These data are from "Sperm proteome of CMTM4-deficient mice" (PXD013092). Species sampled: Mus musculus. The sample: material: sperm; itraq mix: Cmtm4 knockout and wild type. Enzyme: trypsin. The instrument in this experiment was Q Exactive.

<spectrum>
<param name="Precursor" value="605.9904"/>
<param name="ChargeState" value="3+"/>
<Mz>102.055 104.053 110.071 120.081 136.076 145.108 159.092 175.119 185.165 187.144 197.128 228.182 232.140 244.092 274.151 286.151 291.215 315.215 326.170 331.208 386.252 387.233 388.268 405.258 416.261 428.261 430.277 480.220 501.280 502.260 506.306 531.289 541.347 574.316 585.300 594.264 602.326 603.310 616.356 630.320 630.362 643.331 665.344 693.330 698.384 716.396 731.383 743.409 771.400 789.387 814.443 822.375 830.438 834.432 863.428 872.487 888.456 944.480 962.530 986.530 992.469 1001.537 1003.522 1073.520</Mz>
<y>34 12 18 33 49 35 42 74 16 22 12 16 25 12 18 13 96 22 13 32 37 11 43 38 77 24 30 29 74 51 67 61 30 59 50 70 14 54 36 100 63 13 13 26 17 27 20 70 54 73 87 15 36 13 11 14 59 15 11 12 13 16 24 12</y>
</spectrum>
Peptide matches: {"[+144.1021]-ELDTLNNEIVDLQR": 0.99}
Modifications: an iTRAQ 4-plex tag on the N-terminus
Monoisotopic mass: 1814.9496 Da
Precursor error: -0.1 ppm
Matched intensity: 30%
Cleavages seen: 12 of 13
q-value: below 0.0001
From protein: Epidermal growth factor receptor substrate 15 (Eps15, P42567)
Taxon: Mus musculus
Assignments:
102.055 immonium E
145.108 whole tag
175.119 y1
274.151 b1
286.151 y2-NH3
387.233 b2
416.261 y3
502.260 b3
531.289 y4
585.300 b4-H2O
603.310 b4
630.362 y5
698.384 b5-H2O
716.396 b5
830.438 b6
872.487 y7
944.480 b7
986.530 y8
1073.520 b8